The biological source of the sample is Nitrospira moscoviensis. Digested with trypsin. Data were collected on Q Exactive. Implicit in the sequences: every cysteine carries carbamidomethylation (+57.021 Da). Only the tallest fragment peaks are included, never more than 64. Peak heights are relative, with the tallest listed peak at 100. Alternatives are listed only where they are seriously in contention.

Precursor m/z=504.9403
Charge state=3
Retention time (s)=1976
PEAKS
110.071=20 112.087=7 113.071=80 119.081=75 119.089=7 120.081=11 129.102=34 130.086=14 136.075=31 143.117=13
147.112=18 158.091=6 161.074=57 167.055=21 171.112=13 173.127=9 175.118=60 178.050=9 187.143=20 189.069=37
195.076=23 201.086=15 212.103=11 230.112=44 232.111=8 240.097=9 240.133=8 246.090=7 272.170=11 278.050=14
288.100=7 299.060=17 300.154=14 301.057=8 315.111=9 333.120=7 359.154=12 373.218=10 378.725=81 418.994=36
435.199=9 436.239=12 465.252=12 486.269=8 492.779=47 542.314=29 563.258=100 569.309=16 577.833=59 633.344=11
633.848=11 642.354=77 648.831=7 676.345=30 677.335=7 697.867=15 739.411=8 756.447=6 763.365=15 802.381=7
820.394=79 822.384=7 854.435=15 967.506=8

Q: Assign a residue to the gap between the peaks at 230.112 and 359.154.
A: For a gap of 129.042, the match is glutamate (E), with residue mass 129.043.

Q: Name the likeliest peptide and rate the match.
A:
1. TQEAVIDAVGRPTR - high

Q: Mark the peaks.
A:
y7++	378.725
y1	175.118
y11++	577.833
y9++	492.779
b2	230.112
y10++	542.314
y5-NH3	569.309
y13-NH3++	697.867
int EAV	300.154
y8++	436.239
b3	359.154
y12-H2O++ isotope	633.848
b2-H2O	212.103
y12-H2O++	633.344
y3	373.218
y7-NH3	739.411
Imm-R-NH3	112.087
y7	756.447
y1-NH3	158.091
Probably co-isolated: GMGSIGAMER, 2+, precursor 504.73. Ions: b2 189.069, b3 246.090, b4 333.120, y3 435.199, y5 563.258, y6 676.345, y8 820.394